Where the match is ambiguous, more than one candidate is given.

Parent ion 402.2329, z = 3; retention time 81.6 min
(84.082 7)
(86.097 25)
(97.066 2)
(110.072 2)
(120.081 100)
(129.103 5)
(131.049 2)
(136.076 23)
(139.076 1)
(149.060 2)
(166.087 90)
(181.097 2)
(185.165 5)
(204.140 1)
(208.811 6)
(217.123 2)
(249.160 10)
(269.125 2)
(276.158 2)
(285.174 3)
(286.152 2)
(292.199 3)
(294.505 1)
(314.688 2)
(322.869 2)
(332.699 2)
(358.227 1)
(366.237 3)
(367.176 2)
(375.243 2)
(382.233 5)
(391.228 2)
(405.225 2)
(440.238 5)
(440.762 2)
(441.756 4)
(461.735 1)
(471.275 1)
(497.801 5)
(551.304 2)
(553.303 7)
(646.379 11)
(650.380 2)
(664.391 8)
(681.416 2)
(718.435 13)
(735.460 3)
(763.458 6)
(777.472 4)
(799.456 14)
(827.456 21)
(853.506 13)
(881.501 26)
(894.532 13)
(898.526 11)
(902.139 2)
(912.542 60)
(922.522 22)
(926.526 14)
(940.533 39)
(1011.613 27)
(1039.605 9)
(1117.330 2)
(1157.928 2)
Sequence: ERHKLYLVF
Match probability: 99%
PTMs: none | Molecular formula: C58H89N15O13 | Monoisotopic mass: 1203.6764 Da | Intensity explained: 70% | Bonds covered: 6 of 8 | Source protein: Nuclear pore complex protein Nup107 (NUP107, P57740) | Protein positions: 884-892 | Taxon: Homo sapiens | Stretches of unproven order: E1-R2, H3-K4
Ions assigned:
(84.082 7) <imm K-NH3>
(86.097 25) <imm L/I>
(97.066 2) <unassigned>
(110.072 2) <imm H>
(120.081 100) <imm F>
(129.103 5) <unassigned>
(131.049 2) <unassigned>
(136.076 23) <imm Y>
(139.076 1) <unassigned>
(149.060 2) <unassigned>
(166.087 90) <y1>
(181.097 2) <unassigned>
(185.165 5) <unassigned>
(204.140 1) <unassigned>
(208.811 6) <unassigned>
(217.123 2) <unassigned>
(249.160 10) <unassigned>
(269.125 2) <b2-NH3>
(276.158 2) <b4 2+>
(285.174 3) <unassigned>
(286.152 2) <b2>
(292.199 3) <unassigned>
(294.505 1) <unassigned>
(314.688 2) <unassigned>
(322.869 2) <unassigned>
(332.699 2) <b5 2+>
(358.227 1) <unassigned>
(366.237 3) <unassigned>
(367.176 2) <unassigned>
(375.243 2) <unassigned>
(382.233 5) <unassigned>
(391.228 2) <unassigned>
(405.225 2) <b6-H2O 2+>
(440.238 5) <unassigned>
(440.762 2) <unassigned>
(441.756 4) <unassigned>
(461.735 1) <unassigned>
(471.275 1) <unassigned>
(497.801 5) <unassigned>
(551.304 2) <b4>
(553.303 7) <unassigned>
(646.379 11) <b5-H2O>
(650.380 2) <unassigned>
(664.391 8) <b5>
(681.416 2) <unassigned>
(718.435 13) <unassigned>
(735.460 3) <unassigned>
(763.458 6) <unassigned>
(777.472 4) <unassigned>
(799.456 14) <a6>
(827.456 21) <b6>
(853.506 13) <unassigned>
(881.501 26) <unassigned>
(894.532 13) <unassigned>
(898.526 11) <unassigned>
(902.139 2) <unassigned>
(912.542 60) <a7>
(922.522 22) <b7-H2O>
(926.526 14) <unassigned>
(940.533 39) <b7>
(1011.613 27) <a8>
(1039.605 9) <b8>
(1117.330 2) <unassigned>
(1157.928 2) <unassigned>

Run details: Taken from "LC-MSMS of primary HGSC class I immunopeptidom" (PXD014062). The sample material stems from Homo sapiens. Prep note: protease digestion skipped. Instrument = Q Exactive HF.